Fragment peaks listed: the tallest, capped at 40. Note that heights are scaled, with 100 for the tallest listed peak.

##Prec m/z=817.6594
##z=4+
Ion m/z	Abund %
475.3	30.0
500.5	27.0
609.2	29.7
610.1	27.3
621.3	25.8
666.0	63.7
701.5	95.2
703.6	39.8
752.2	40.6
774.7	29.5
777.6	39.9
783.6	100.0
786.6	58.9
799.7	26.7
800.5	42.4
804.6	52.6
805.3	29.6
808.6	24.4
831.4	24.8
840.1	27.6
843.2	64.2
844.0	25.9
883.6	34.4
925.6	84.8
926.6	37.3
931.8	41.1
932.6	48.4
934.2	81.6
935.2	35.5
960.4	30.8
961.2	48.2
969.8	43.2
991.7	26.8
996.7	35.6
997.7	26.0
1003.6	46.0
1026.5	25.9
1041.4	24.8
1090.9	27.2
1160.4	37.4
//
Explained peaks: 475.3 [y4], 621.3 [b5], 703.6 [y6], 774.7 [y15-H2O(2+)], 783.6 [y15(2+)], 786.6 [b15-H2O(2+)], 831.4 [b7], 840.1 [y16(2+)], 843.2 [b16-H2O(2+)], 883.6 [y17(2+)], 925.6 [b17(2+)], 931.8 [y8], 934.2 [y18(2+)], 961.2 [b18(2+)], 969.8 [y19(2+)], 996.7 [b19(2+)], 1090.9 [y21(2+)], 1160.4 [b23-H2O(2+)]
Potential peptides:
1) QNQYSPLSVAELATSLFAANSGSLDDIDVNK: fairly high, 90%
PTMs: none
Monoisotopic mass: 3266.5943 Da
Backbone bonds with an ion: 14 of 30
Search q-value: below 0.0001
Residues whose order the peaks leave open: Q1-S5, P6-L7, S8-A10, E11-L12, N20-S23, L24-D25, D26-I27, D28-K31

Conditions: The study covers Bathymodiolus thermophilus and Bathymodiolus azoricus. Sample details: material: gill tissue. The sample was digested using trypsin. Fragment tolerance: 0.5 m/z.